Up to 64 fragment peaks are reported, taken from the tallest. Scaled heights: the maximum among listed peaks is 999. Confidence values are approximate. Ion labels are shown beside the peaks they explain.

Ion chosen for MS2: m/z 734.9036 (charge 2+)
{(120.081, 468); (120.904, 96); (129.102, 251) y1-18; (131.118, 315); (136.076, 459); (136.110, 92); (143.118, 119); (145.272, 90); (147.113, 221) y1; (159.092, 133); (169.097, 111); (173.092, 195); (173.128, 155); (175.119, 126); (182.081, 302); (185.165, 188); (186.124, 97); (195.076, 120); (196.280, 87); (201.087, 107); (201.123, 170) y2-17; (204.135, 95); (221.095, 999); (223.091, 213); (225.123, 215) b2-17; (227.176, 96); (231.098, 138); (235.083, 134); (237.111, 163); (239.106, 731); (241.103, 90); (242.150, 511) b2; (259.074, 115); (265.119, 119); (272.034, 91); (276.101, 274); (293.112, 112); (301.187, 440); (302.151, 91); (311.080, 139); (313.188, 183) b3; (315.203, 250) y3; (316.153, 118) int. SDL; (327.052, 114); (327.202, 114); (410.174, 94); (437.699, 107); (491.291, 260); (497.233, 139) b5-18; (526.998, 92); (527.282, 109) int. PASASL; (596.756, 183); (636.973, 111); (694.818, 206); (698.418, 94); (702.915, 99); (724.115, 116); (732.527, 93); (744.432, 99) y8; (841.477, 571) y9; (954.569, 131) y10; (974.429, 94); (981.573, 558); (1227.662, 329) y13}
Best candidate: LQASDLPASASLPAK (high, 99%)
Modified residues: none
Molecular formula: C64H109N17O22
Precursor mass error: -0.4 ppm
Explained intensity: 26%
Bonds covered: 7 of 14
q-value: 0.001
From protein: Amino acid transporter heavy chain SLC3A2 (SLC3A2, P08195)
Protein positions: 578-592
Species: Homo sapiens
Measured neutral mass: 1467.793 Da
Termini: one end was not made by the enzyme

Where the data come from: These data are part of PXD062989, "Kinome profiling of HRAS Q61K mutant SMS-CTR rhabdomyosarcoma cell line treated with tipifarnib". The sample was sourced from Homo sapiens. Digestion protease: trypsin. Acquisition: HCD on Q Exactive HF.